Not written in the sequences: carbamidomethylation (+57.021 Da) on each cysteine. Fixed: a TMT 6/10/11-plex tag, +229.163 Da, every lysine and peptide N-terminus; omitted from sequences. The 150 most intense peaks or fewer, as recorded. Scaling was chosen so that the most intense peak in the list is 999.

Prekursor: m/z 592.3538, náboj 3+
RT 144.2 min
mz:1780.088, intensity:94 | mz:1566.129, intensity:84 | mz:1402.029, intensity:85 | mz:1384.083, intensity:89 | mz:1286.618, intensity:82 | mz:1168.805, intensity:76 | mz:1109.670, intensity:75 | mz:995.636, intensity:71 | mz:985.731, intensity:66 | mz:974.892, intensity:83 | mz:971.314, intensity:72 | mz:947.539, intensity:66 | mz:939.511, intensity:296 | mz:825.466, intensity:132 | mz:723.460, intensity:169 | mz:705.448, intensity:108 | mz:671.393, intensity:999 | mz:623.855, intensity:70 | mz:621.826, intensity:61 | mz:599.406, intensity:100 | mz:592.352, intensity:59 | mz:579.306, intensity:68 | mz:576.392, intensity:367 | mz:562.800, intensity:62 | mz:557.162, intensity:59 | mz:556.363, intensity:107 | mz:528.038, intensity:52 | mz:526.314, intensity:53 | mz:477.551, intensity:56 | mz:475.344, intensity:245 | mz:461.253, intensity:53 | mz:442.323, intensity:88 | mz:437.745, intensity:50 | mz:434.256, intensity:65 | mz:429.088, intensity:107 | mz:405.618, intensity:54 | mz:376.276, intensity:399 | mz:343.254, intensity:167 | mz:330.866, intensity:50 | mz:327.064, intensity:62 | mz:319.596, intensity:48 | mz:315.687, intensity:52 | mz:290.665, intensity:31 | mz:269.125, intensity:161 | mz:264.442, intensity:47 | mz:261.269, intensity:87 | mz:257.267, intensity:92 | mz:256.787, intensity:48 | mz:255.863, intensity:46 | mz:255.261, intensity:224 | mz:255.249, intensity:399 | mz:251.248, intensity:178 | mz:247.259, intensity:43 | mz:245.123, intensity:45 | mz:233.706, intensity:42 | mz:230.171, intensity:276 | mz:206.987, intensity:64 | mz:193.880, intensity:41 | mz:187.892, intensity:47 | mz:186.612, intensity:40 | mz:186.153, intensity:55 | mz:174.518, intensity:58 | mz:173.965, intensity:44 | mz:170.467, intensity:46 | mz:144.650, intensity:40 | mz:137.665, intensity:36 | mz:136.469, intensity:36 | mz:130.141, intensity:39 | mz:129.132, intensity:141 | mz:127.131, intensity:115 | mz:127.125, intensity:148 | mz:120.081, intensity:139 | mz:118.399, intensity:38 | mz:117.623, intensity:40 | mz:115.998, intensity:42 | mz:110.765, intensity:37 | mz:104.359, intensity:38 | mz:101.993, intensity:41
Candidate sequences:
1. IVGGDPGNLFTVK [99%]
Mods: only the fixed ones | Theoretical neutral mass: 1774.0395 Da | Error: +0.1 ppm | Share of listed intensity explained: 50% | Cleavages seen: 10 of 12
Peak annotations:
imm. F	120.08
tag reporter	127.13
tag reporter	127.13
tag reporter	129.13
tag reporter	130.14
intact tag	230.17
internal PGN	269.13
b1	343.25
y1	376.28
b2	442.32
y2	475.34
b4	556.36
y3	576.39
parent^3+	592.35
b5	671.39
y4-18	705.45
y4	723.46
b7	825.47
b8	939.51

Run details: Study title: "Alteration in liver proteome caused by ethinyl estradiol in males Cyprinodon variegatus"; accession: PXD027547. Sample organism: Cyprinodon variegatus. The sample: run type: fraction series; material: liver; sex: male; TMT mix: 5 ethinyl estradiol 100 ng/L pools and 5 solvent control (DMSO) pools; time: 7 days exposure. Digest: trypsin. Spectra from LTQ Orbitrap Elite.